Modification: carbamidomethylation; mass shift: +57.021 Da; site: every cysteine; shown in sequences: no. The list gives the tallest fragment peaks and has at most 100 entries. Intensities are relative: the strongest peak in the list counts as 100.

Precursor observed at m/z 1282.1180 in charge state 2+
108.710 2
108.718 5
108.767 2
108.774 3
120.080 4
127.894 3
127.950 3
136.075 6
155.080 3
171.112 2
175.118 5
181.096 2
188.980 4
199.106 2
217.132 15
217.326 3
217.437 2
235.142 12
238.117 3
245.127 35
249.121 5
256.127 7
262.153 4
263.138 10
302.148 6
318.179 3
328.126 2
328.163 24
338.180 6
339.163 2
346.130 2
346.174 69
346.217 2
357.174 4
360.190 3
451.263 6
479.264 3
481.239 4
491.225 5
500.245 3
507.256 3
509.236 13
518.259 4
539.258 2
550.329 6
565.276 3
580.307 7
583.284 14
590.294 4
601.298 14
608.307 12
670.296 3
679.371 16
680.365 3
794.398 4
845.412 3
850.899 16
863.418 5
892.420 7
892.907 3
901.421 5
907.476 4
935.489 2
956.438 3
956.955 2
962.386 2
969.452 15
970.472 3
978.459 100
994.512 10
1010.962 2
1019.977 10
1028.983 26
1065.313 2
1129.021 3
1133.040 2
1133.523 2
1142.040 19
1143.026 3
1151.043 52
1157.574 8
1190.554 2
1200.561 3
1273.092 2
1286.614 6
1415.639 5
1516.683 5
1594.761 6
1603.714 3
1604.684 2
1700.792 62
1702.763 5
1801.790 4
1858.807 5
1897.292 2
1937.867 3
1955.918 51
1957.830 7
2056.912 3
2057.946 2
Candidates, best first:
1) YVPFTPGTPSTEEYSLDEVIYR (99%)
Theoretical neutral mass: 2562.2166 Da | Cleavages seen: 16 of 21 | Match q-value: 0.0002 | Order taken from the database: Y1-V2, P6-G7, P9-E12
Peak annotations: 175.12 [y1]; 338.18 [y2]; 451.26 [y3]; 550.33 [y4]; 679.37 [y5]; 794.40 [y6]; 907.48 [y7]; 994.51 [y8]; 1157.57 [y9]; 1286.61 [y10]; 1700.79 [y14]; 850.90 [y14^2+]; 901.42 [y15^2+]; 1955.92 [y17]; 978.46 [y17^2+]; 1028.98 [y18^2+]; 1151.04 [y20^2+]; 263.14 [b2]; 360.19 [b3]; 507.26 [b4]; 608.31 [b5]; 863.42 [b8]; 892.42 [y15-18^2+]; 892.91 [y15-17^2+]; 969.45 [y17-18^2+]; 1019.98 [y18-18^2+]; 1142.04 [y20-18^2+]; 245.13 [b2-18]; 590.29 [b5-18]; 845.41 [b8-18]; 235.14 [a2]; 479.26 [a4]; 580.31 [a5]; 1273.09 [precursor-18^2+]; 155.08 [int PG]; 171.11 [int TP-28]; 181.10 [int TP-18]; 199.11 [int TP]; 238.12 [int TPG-18]; 249.12 [int FT]; 256.13 [int TPG]; 328.16 [int PFT-18]; 346.17 [int PFT]; 357.17 [int TPGT]; 500.25 [int PFTPG]; 601.30 [int PFTPGT]; 120.08 [immonium F]; 136.08 [immonium Y]

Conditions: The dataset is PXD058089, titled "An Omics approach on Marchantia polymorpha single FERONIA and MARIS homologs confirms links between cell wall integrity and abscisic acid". Sample source (organism): Marchantia polymorpha. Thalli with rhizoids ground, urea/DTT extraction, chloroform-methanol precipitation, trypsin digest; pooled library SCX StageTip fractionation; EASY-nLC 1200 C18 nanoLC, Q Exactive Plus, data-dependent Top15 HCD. Recorded for this sample: run type: fraction series; material: thallus with rhizoids; pooled conditions: Tak-1, Tak-2, Mpfer-1, Mpmri-1; extract: strong cation exchange fractionation; fraction: SCX fraction 7. Cleaved with trypsin. Fragmentation by HCD; spectra measured on Q Exactive Plus.